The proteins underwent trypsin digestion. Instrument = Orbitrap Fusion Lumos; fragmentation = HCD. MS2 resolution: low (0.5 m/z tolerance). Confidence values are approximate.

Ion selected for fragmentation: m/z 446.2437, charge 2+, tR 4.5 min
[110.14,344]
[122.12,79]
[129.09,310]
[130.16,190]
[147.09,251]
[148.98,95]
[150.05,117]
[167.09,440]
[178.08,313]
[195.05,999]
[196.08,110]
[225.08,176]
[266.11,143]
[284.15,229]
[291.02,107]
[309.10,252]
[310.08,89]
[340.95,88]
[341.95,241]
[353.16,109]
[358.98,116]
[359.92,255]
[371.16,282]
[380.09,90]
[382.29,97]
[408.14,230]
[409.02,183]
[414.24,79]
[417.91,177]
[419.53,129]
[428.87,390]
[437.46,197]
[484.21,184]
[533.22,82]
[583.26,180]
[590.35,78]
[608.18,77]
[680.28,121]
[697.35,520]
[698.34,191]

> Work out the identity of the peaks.
110.14	H immonium
129.09	y1-18
147.09	y1
167.09	a2
195.05	b2
266.11	y2-18
284.15	y2
291.02	b3-18
309.10	b3
353.16	y3-18
371.16	y3
408.14	b4
417.91	y7^2
437.46	prec-18^2
484.21	y4
583.26	y5
590.35	b6-18
608.18	b6
697.35	y6
698.34	y6 M+1

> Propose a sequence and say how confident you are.
GHNVISHK
Posterior probability: 99%

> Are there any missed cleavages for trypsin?
Missed sites: 0.